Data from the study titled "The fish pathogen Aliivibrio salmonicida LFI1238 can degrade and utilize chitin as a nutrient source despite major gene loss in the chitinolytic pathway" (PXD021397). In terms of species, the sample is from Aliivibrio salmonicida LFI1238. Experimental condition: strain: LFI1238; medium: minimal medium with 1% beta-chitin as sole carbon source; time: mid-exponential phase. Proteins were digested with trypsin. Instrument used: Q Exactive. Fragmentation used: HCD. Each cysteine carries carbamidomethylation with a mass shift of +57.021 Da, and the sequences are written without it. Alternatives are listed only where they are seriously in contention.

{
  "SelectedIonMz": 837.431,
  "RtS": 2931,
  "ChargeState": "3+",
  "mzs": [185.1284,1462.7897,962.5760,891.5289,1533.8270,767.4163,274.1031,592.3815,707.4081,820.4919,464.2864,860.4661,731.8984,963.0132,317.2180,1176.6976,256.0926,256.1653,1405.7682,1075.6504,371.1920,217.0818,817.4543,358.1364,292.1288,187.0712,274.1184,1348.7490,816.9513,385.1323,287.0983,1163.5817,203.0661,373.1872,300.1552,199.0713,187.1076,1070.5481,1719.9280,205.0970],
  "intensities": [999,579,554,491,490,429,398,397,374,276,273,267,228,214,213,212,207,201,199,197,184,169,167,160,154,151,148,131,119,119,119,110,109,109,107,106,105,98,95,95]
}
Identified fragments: 317.2180 y3, 464.2864 y4, 592.3815 y5, 707.4081 y6, 820.4919 y7, 891.5289 y8, 1075.6504 y10, 1176.6976 y11, 1348.7490 y13, 1405.7682 y14, 1462.7897 y15, 731.8984 y15 2+, 1533.8270 y16, 767.4163 y16 2+, 816.9513 y17 2+, 1719.9280 y18, 860.4661 y18 2+, 1070.5481 y22 2+, 1163.5817 y24 2+, 185.1284 b2, 256.1653 b3, 371.1920 b4, 187.0712 internal-AD, 187.1076 internal-SV, 199.0713 internal-SE-H2O, 203.0661 internal-DS, 205.0970 internal-GF, 217.0818 internal-SE, 256.0926 internal-ADS-H2O, 274.1031 internal-ADS, 274.1184 internal-GFS-H2O, 287.0983 internal-GGGD, 292.1288 internal-GFS, 300.1552 internal-IAD, 817.4543 y17 2+ isotope
Suggested sequence: AIADSEGFSVAGGGDTLAAIDKFGIK
Chance of being right: 99%
Elemental formula: C111H176N28O38
Monoisotopic mass: 2509.2700 Da
Bonds covered: 17 of 25
From protein: Phosphoglycerate kinase (pgk, B6EMW2)
Residues: 328-353
Taxon: Aliivibrio salmonicida
Residues the ladder does not order: A1-I2, S5-F8, G14-D15, L17-A18, G24-K26